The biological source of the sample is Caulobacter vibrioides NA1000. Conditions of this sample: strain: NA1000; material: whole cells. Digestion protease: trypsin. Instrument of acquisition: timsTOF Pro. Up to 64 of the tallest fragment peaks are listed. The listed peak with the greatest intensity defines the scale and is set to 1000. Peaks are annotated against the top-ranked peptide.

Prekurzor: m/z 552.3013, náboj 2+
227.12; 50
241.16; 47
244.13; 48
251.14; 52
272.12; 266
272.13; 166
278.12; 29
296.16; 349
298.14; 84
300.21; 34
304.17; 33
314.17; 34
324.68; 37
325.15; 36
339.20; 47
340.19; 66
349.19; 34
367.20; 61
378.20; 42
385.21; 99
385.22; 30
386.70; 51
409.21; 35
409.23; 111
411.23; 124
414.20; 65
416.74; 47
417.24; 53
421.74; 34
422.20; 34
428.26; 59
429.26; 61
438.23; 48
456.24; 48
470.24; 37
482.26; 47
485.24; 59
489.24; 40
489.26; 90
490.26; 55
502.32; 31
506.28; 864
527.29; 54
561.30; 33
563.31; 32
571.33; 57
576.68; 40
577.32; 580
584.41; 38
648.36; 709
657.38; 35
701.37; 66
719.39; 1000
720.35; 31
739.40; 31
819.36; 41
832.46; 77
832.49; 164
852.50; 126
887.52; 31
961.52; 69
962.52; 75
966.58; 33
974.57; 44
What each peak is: y3 +PHR (409.23) | y4 +P (506.28) | y5 +A (577.32) | y6 +A (648.36) | y6++ (324.68) | y7 +A (719.39) | y8 +L (832.49) | y8++ (416.74) | y9 +E (961.52) | b3 +AAE (272.12) | b4 +L (385.21) | b5 +A (456.24) | b6 +A (527.29) | y4-NH3 (489.26) | b4-H2O (367.20) | b5-H2O (438.23) | a3 (244.13) | y9 iso1 (962.52)
Sequence: AAELAAAPPHR, probability 0.99
PTMs: none | Share of listed intensity explained: 62% | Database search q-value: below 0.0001 | From protein: Membrane-bound aldehyde dehydrogenase, large subunit (CCNA_02352, A0A0H3CA84) | Protein positions: 304-314 | Protein's organism: Caulobacter vibrioides | Observed mass: 1102.588 Da